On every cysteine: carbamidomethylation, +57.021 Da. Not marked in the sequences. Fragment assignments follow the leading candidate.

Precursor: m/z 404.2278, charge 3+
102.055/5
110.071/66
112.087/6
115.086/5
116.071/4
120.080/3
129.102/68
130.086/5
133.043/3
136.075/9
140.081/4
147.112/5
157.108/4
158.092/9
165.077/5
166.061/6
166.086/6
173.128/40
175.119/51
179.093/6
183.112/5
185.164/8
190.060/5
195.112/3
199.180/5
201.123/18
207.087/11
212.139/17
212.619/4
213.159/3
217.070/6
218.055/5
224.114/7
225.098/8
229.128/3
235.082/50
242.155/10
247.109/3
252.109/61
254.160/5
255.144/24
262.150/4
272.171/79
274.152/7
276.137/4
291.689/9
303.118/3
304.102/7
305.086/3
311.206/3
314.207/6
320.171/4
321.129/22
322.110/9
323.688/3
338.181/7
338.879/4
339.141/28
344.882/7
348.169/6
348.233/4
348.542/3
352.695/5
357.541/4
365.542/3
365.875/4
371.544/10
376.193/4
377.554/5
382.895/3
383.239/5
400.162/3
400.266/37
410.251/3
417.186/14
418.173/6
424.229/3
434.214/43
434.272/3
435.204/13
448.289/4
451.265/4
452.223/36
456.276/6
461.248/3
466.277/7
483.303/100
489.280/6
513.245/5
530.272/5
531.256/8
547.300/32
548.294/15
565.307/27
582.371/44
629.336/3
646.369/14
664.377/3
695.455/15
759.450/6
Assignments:
175.119 y1 +R
272.171 y2 +P
400.266 y3 +K
547.300 y4 +M[+15.9949]
274.152 y4²⁺
646.369 y5 +V
323.688 y5²⁺
759.450 y6 +I
252.109 b2 +NH
339.141 b3 +S
452.223 b4 +I
565.307 b5 +I
664.377 b6 +V
157.108 y1-H2O
158.092 y1-NH3
254.160 y2-H2O
255.144 y2-NH3
383.239 y3-NH3
483.303 y4-CH4SO
530.272 y4-NH3
242.155 y4-CH4SO²⁺
582.371 y5-CH4SO
629.336 y5-NH3
291.689 y5-CH4SO²⁺
695.455 y6-CH4SO
235.082 b2-NH3
321.129 b3-H2O
322.110 b3-NH3
434.214 b4-H2O
461.248 b8-H2O²⁺
224.114 a2
424.229 a4
382.895 precursor-CH4SO³⁺
173.128 internal SI-CO
183.112 internal SI-H2O
185.164 internal IV-CO
201.123 internal SI
207.087 internal HS-H2O
213.159 internal IV
225.098 internal HS
247.109 internal VM[+15.9949]
276.137 internal M[+15.9949]K
314.207 internal SII
320.171 internal HSI-H2O
338.181 internal HSI
451.265 internal HSII
110.071 immonium H
112.087 immonium R-NH3
Best match: NHSIIVM[+15.9949]KPR (99%)
PTMs: oxidation on M7
Molecular formula: C52H91N17O14S
Monoisotopic mass: 1209.6652 Da
Precursor error: -3.0 ppm
Cleavages seen: 8 of 9
Measured neutral mass: 1209.662 Da

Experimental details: Digestion was done with trypsin. Note that the instrument was Q Exactive.